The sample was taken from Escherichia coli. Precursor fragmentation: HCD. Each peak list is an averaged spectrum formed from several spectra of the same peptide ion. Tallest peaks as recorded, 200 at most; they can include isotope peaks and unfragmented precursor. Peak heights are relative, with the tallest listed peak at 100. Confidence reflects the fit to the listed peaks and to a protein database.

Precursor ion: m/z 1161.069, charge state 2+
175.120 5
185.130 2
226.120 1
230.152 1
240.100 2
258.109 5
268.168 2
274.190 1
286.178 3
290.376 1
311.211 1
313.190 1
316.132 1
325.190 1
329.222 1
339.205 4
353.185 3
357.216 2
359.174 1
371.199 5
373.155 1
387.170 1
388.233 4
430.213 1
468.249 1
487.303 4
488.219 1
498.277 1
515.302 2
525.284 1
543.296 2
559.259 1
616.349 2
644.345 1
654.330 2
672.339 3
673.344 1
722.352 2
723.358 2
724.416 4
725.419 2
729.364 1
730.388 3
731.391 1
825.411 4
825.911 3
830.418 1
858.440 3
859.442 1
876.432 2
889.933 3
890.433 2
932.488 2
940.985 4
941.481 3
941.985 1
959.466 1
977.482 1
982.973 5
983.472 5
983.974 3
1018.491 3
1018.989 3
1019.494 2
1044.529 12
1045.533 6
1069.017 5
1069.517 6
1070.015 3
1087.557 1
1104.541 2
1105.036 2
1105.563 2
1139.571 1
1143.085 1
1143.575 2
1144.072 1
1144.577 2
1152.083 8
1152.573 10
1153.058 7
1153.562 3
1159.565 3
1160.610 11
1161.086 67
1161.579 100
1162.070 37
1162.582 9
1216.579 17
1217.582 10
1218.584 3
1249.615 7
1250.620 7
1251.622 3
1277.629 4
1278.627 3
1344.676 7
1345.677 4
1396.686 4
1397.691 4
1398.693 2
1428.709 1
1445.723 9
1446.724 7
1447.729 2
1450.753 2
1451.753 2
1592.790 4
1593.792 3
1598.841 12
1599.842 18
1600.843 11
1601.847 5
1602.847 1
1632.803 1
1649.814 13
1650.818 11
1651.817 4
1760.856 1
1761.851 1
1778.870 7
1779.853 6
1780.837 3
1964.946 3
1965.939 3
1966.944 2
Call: LATAWEGFTKGDWQNEVNVR
Est. probability: 99%
Other candidates: -
Mods: none; Intensity explained: 80%; Order not fixed by the main ion series: G11-D12, W13-Q14
Peaks accounted for:
- 1161.579: parent²⁺+i
- 1161.086: parent²⁺
- 1162.070: parent²⁺+2i
- 1216.579: y10
- 1649.814: y14
- 1044.529: y8
- 1650.818: y14+i
- 1152.573: parent-H2O²⁺+i
- 1217.582: y10+i
- 1445.723: y12
- 1162.582: parent²⁺+3i
- 1152.083: parent-H2O²⁺
- 1250.620: a12+i
- 1778.870: y15
- 1344.676: y11
- 1249.615: a12
- 1153.058: parent-H2O²⁺+2i
- 1446.724: y12+i
- 1779.853: y15+i
- 1069.517: y18²⁺+i
- 1045.533: y8+i
- 175.120: y1
- 983.472: y16²⁺+i
- 1069.017: y18²⁺
- 982.973: y16²⁺
- 1345.677: y11+i
- 1277.629: b12
- 1651.817: y14+2i
- 388.233: y3
- 339.205: b4-H2O
- 1592.790: y13
- 825.411: y14²⁺
- 487.303: y4
- 730.388: y6
- 1251.622: a12+2i
- 1018.989: y17²⁺+i
- 672.339: b6
- 1018.491: y17²⁺
- 1965.939: y16+i
- 1964.946: y16
- 825.911: y14²⁺+i
- 1070.015: y18²⁺+2i
- 1218.584: y10+2i
- 1278.627: b12+i
- 1780.837: y15+2i
- 983.974: y16²⁺+2i
- 1593.792: y13+i
- 286.178: b3
- 1153.562: parent-H2O²⁺+3i
- 889.933: y15²⁺
- 543.296: b5
- 890.433: y15²⁺+i
- 357.216: b4
- 1447.729: y12+2i
- 268.168: b3-H2O
- 515.302: a5
- 1144.577: b11-H2O
- 1019.494: y17²⁺+2i
- 654.330: b6-H2O
- 1105.036: y19²⁺+i
- 1104.541: y19²⁺
- 185.130: b2
- 1966.944: y16+2i
- 616.349: y5
- 876.432: b8
- 729.364: b7
- 959.466: b9-H2O
- 1761.851: y15-H2O+i
- 673.344: b6+i
- 274.190: y2
- 525.284: b5-H2O
- 977.482: b9
- 316.132: int(WE)
- 731.391: y6+i
- 1760.856: y15-H2O
- 1087.557: b10-H2O
- 430.213: int(ATAW)
- 359.174: int(TAW)
- 387.170: int(AWE)
- 488.219: int(TAWE)
- 1428.709: y12-NH3
- 644.345: a6
- 373.155: int(WEG)
- 329.222: a4
- 230.152: int(TK)
- 313.190: int(VNV)